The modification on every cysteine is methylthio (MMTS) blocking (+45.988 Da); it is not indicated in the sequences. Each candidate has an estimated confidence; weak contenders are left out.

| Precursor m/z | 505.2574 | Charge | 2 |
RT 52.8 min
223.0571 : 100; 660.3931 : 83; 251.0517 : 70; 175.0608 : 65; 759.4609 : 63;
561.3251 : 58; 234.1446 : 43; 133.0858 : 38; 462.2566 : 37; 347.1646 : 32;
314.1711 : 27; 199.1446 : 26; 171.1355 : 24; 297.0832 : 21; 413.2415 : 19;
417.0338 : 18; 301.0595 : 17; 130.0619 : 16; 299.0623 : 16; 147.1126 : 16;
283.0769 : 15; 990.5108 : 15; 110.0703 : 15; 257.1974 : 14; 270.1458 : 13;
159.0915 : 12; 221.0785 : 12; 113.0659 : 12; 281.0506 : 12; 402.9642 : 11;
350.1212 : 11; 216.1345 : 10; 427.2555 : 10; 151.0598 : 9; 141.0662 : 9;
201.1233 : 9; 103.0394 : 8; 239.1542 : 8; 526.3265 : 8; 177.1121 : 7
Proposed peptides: {"TCVVVDISK": "confident, 99%"}
PTMs: only the fixed ones
Formula: C42H76N10O14S2
Theoretical neutral mass: 1008.4984 Da
Precursor error: +1.8 ppm
Bond coverage: 6 of 8
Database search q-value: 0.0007
Fragment annotation: 147.1126 = y1 | 234.1446 = y2 | 462.2566 = y4 | 561.3251 = y5 | 660.3931 = y6 | 759.4609 = y7 | 251.0517 = b2 | 350.1212 = b3 | 216.1345 = y2-H2O | 223.0571 = a2 | 199.1446 = internal VV | 201.1233 = internal IS | 314.1711 = internal VVD | 413.2415 = internal VVVD | 427.2555 = internal VVDI

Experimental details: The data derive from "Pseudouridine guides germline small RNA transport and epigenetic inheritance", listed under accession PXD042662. Sampled organism(s): Arabidopsis thaliana. Experimental condition: extract: anti-GFP immunoprecipitation. Proteolysis: trypsin. The experiment used Orbitrap Exploris 480 as its mass spectrometer.